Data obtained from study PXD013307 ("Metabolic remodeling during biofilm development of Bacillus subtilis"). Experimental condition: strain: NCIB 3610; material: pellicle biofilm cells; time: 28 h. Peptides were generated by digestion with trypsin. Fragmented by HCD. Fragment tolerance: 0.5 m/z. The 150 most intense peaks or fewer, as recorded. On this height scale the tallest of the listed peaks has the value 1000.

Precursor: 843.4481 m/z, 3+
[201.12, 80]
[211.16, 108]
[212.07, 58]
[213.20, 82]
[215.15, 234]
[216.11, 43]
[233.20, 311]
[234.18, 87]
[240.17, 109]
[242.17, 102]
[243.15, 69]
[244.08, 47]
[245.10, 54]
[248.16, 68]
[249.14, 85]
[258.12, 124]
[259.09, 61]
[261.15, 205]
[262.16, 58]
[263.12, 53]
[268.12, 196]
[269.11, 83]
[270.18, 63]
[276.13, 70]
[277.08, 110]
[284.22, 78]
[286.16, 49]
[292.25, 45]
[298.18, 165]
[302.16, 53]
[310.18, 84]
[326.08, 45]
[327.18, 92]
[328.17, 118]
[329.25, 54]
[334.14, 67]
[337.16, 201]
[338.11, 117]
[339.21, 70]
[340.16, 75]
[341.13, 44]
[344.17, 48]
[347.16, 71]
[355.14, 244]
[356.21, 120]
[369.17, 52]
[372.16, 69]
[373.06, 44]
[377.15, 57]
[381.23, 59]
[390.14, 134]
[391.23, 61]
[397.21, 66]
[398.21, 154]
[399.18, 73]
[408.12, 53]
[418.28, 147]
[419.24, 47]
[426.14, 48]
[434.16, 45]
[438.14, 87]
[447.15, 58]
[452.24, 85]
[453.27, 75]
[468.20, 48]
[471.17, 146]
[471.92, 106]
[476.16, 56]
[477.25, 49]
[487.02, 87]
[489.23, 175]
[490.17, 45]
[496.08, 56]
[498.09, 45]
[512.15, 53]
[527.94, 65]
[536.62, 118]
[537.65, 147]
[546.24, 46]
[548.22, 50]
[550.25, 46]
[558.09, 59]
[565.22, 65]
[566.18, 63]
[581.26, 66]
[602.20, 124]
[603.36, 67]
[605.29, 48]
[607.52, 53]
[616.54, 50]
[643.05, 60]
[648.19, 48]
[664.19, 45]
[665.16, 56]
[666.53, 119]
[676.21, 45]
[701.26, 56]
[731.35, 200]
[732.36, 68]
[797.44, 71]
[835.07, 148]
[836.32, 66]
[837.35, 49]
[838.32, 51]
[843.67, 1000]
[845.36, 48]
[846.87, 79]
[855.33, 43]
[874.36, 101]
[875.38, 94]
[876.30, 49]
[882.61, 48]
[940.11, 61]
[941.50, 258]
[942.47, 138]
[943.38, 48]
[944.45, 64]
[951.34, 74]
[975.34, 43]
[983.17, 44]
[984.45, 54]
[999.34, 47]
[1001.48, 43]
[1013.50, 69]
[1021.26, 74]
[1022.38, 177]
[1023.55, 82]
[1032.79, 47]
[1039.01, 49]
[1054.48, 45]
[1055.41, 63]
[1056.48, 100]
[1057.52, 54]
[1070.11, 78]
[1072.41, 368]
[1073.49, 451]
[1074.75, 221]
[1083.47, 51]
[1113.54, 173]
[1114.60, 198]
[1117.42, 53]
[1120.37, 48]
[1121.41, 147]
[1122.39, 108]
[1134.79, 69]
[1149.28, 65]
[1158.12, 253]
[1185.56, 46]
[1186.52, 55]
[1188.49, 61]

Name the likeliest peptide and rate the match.
TISYLEAHGTGTALGDPIEIAGLTK (0.99)

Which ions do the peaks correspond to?
  1073.49 b10
  941.50 y9
  215.15 b2
  731.35 y7
  489.23 y5
  1113.54 y11
  418.28 y4
  471.17 y5-H2O or y9^2
  942.47 y9+i
  602.20 y6 or y19-H2O^3
  1056.48 y10 or b21^2
  248.16 y2
  732.36 y7+i
  1055.41 b10-H2O
  447.15 b4-H2O
  302.16 b3
  344.17 y3-NH3
  419.24 y4+i
  490.17 y5+i

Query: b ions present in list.
b2, b3 and b10.

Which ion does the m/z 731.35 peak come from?
The peak at m/z 731.35 is assigned to y7, which represents the last 7 residues (EIAGLTK), charge 1+.

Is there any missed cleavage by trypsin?
None were missed.